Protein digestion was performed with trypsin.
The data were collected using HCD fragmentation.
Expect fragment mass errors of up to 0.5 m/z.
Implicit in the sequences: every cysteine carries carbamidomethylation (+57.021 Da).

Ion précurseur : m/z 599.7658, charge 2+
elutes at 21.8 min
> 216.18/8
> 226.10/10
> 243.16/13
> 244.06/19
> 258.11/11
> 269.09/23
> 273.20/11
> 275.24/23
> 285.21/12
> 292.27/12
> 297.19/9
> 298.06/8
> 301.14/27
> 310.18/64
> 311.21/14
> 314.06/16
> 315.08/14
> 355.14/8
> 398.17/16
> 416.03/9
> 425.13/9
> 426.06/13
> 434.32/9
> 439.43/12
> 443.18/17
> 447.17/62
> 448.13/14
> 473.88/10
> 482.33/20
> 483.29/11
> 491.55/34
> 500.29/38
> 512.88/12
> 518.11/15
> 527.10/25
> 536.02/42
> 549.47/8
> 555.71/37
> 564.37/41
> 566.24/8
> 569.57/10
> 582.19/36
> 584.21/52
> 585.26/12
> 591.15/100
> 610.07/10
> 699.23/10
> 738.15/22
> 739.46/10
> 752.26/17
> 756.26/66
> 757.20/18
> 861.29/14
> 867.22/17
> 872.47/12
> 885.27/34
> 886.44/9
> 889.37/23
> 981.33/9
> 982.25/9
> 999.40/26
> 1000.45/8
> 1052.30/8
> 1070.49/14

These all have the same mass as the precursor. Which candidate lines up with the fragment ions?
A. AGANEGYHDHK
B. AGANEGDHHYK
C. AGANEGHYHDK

The answer is B.

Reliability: 99%
Peaks accounted for:
310.18,y2+
447.17,y3+
584.21,y4+
699.23,y5+
756.26,y6+
885.27,y7+
999.40,y8+
1070.49,y9+
536.02,y9++
564.37,y10++
314.06,b4+
443.18,b5+
752.26,b8+
889.37,b9+
1052.30,b10+
566.24,y4-H2O+
297.19,b4-NH3+
425.13,b5-H2O+
426.06,b5-NH3+
861.29,a9+
500.29,y8++ or b6+
591.15,parent-H2O++
448.13,y3+ 13C
585.26,y4+ 13C
757.20,y6+ 13C
886.44,y7+ 13C
1000.45,y8+ 13C